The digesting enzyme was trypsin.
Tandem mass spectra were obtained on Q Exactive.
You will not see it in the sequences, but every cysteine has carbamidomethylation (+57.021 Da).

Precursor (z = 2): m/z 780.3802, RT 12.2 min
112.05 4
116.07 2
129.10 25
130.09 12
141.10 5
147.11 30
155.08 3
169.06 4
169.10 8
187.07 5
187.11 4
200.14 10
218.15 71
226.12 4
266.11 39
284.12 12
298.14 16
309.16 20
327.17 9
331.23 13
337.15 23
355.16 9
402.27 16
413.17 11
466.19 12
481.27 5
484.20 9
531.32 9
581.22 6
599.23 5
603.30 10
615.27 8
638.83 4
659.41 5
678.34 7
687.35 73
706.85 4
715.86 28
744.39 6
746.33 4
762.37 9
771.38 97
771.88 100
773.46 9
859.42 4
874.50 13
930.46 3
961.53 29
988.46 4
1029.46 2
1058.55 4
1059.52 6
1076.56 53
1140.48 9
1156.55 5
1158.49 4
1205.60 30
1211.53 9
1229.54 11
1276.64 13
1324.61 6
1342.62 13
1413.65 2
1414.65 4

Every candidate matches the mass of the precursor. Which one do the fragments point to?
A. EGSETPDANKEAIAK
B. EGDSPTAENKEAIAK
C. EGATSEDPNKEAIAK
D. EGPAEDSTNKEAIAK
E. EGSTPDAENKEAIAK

Option D: EGPAEDSTNKEAIAK. How many b and y ions match? 16 for A, 16 for B, 16 for C, 28 for D and 16 for E.

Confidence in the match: confident
Marked peaks: y1-H2O at 129.10, y1-NH3 at 130.09, internal PA-CO at 141.10, y1 at 147.11, internal GP at 155.08, b2-H2O at 169.06, internal PA at 169.10, b2 at 187.07, y2-H2O at 200.14, y2 at 218.15, internal GPA at 226.12, b3-H2O at 266.11, b3 at 284.12, internal PAE at 298.14, a4 at 327.17, y3 at 331.23, b4-H2O at 337.15, b4 at 355.16, y4 at 402.27, internal PAED at 413.17, b5-H2O at 466.19, y9++ at 481.27, b5 at 484.20, y5 at 531.32, b6-H2O at 581.22, b6 at 599.23, y11++ at 603.30, b12++ at 615.27, y12++ at 638.83, y6 at 659.41, y13-H2O++ at 678.34, y13++ at 687.35, y14-H2O++ at 706.85, y14++ at 715.86, precursor-H2O++ at 771.38, precursor-H2O++ M+1 at 771.88, y7 at 773.46, y8 at 874.50, y9 at 961.53, b10 at 1029.46, y10-H2O at 1058.55, y10 at 1076.56, b11-H2O at 1140.48, b11 at 1158.49, y11 at 1205.60, b12-H2O at 1211.53, b12 at 1229.54, y12 at 1276.64, b13-H2O at 1324.61, b13 at 1342.62, b14 at 1413.65